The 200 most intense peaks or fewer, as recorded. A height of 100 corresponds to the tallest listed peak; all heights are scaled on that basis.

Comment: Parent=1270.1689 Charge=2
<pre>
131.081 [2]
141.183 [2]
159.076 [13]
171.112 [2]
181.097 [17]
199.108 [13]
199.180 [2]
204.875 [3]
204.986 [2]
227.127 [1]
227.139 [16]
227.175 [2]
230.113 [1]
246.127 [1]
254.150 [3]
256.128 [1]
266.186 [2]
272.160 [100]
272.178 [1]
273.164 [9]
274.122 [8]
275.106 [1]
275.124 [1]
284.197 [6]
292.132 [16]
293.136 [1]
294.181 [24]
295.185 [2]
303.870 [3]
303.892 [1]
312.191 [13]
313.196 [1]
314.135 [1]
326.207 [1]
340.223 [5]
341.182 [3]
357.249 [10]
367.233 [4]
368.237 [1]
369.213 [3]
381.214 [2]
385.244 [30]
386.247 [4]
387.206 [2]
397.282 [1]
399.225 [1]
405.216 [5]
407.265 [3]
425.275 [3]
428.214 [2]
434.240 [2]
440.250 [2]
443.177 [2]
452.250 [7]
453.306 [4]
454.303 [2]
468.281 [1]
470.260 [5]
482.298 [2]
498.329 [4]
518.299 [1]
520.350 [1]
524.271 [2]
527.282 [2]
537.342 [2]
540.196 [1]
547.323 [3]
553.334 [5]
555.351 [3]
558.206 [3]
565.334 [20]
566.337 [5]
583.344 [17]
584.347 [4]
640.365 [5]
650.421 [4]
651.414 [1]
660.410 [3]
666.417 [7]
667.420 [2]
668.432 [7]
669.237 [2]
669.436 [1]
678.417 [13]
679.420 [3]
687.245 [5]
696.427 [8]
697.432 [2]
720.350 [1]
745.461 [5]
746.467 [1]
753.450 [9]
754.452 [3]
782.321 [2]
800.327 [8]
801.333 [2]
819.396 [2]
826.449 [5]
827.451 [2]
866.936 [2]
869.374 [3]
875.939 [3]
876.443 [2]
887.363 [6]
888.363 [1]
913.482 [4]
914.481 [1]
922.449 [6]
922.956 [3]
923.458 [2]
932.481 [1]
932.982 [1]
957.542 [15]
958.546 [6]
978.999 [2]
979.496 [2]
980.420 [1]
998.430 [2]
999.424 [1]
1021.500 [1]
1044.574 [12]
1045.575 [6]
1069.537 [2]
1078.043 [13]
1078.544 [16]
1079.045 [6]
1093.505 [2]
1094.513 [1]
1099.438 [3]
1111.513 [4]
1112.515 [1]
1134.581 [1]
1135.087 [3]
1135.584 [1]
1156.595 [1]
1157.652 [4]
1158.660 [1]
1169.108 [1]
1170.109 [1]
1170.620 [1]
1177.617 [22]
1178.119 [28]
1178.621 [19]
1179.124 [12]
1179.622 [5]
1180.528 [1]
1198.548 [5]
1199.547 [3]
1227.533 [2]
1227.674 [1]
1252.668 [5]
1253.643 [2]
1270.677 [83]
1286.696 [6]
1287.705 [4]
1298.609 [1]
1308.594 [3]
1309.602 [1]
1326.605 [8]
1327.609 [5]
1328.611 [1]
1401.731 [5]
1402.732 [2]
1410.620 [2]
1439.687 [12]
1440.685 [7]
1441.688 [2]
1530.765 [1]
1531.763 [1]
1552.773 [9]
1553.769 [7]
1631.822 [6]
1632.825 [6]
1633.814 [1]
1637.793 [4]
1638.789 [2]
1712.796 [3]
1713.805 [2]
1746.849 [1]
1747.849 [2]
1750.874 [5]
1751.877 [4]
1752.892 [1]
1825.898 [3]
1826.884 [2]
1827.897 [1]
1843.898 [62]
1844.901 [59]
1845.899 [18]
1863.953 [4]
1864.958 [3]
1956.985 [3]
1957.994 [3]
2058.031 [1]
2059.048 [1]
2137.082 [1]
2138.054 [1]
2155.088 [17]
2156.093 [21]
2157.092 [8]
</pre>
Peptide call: SALLPTIPDTEDEISPDKVILC(cam)L - near certain
Modifications: carbamidomethylation on C22; Bond coverage: 18 of 22; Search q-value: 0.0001; Organism: Homo sapiens; Neutral mass: 2538.323 Da
Assignments: b3 at 272.160, y16 at 1843.898, y16 isotope at 1844.901, b4 at 385.244, internal LPT-H2O at 294.181, y19 isotope at 2156.093, b6-H2O at 565.334, y16 2nd isotope at 1845.899, internal PT-H2O at 181.097, y19 at 2155.088, b6 at 583.344, y19++ isotope at 1078.544, y2 at 292.132, y8 at 957.542, b7-H2O at 678.417, y19++ at 1078.043, b2 at 159.076, internal PT at 199.108, internal LPT at 312.191, y9 at 1044.574, a4 at 357.249, b3 isotope at 273.164, y19 2nd isotope at 2157.092, y2-H2O at 274.122, b7 at 696.427, internal PDKVIL at 666.417, a7 at 668.432, y9 isotope at 1045.575, y19++ 2nd isotope at 1079.045, y14 at 1631.822, y11 at 1286.696, y16++ at 922.449, y14 isotope at 1632.825, y8 isotope at 958.546, y3 at 405.216, internal PDKVI at 553.334, b6-H2O isotope at 566.337, internal PDTEDE at 687.245, y12 at 1401.731, y6 at 745.461, y10 at 1157.652, b4 isotope at 386.247, b4-H2O at 367.233, b6 isotope at 584.347, y11 isotope at 1287.705, y16++ isotope at 922.956, b7-H2O isotope at 679.420, internal PDTED at 558.206, internal PDK at 341.182, a6 at 555.351, y16-H2O at 1825.898, b3-H2O at 254.150, y17 at 1956.985, y17 isotope at 1957.994, internal LLPT at 425.275, y20++ isotope at 1135.087, y16++ 2nd isotope at 923.458, internal LL-CO at 199.180, internal PTIPD at 524.271, internal PDKVIL isotope at 667.420, internal LL at 227.175, internal PDTE at 443.177, internal LPT-H2O isotope at 295.185, internal PT-CO at 171.112, b7 isotope at 697.432, y12 isotope at 1402.732, y3-H2O at 387.206, y19-NH3++ at 1069.537, y17++ at 978.999, a2 at 131.081, y15 isotope at 1747.849, internal PDKV at 440.250, b5 at 482.298, internal SPDK at 428.214, a5 at 454.303, y17++ isotope at 979.496, internal LPT isotope at 313.196, y18 at 2058.031, y19-H2O at 2137.082, y18 isotope at 2059.048, y6 isotope at 746.467, y15 at 1746.849, y4 at 518.299, y20++ at 1134.581, y13 at 1530.765, a7 isotope at 669.436, y20++ 2nd isotope at 1135.584, y2-H2O isotope at 275.124, internal PDT at 314.135, y2 isotope at 293.136, y13 isotope at 1531.763, b4-H2O isotope at 368.237, y19-NH3 at 2138.054, y10 isotope at 1158.660

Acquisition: The sample derives from Homo sapiens. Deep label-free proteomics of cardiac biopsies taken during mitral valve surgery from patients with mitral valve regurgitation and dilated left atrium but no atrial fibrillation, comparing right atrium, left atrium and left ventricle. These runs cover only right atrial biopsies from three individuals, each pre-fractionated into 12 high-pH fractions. Experimental condition: material: right atrium biopsy; clinical group: mitral valve regurgitation; fraction: 8. Digestion: trypsin. Spectra were recorded on Q Exactive using HCD fragmentation.